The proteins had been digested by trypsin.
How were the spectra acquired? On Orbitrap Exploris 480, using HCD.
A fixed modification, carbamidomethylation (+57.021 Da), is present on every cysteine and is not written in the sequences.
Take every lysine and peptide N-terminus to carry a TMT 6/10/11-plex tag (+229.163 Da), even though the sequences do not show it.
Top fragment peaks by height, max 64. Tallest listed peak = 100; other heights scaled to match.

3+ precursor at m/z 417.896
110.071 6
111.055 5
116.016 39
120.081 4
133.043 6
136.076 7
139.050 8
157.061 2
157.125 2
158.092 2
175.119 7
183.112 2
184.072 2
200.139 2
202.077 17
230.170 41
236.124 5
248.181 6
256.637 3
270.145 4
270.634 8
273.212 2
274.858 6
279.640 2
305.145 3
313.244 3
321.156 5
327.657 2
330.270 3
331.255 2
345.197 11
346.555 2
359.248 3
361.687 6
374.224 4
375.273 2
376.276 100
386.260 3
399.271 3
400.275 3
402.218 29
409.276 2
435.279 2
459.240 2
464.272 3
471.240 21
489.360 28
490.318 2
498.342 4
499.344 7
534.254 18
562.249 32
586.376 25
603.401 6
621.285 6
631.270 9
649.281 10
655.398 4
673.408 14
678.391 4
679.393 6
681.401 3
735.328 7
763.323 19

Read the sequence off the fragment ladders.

The precursor at m/z 417.896, charge 3+, has a neutral mass of 1250.666 Da.

y series from the C-terminal end, starting value H2O + H+ (19.018):
y1 376.276: +357.258 = K(+229.16)
y2 489.360: +113.084 = L/I
y3 603.401: +114.041 = N
Final y -> MH+: 648.27 = a gap (residues unknown)

The b series goes from the N-terminus, and its starting value is a proton (1.007):
b1 345.197: +344.190 = D with the terminal +229.16
b2 402.218: +57.021 = G
b3 562.249: +160.031 = C(+57.02)
b4 649.281: +87.032 = S
b5 763.323: +114.042 = N
MH+ - H2O - last b ion: 470.34 = a gap (could be K(+229.16) + L/I, in either order)

The sequence assigned to this spectrum is DGCSNLK, and its computed mass is 1250.669 Da. The ladders do not distinguish L from I.

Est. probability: 99%
Ion assignments:
ion	m/z
immonium C(cam)	133.043
cleaved tag	230.170
b1	345.197
y1-NH3	359.248
a2	374.224
y1	376.276
b2	402.218
y2	489.360
a3	534.254
b3	562.249
y3-NH3	586.376
y3	603.401
a4	621.285
b4-H2O	631.270
b4	649.281
y4-NH3	673.408
a5	735.328
b5	763.323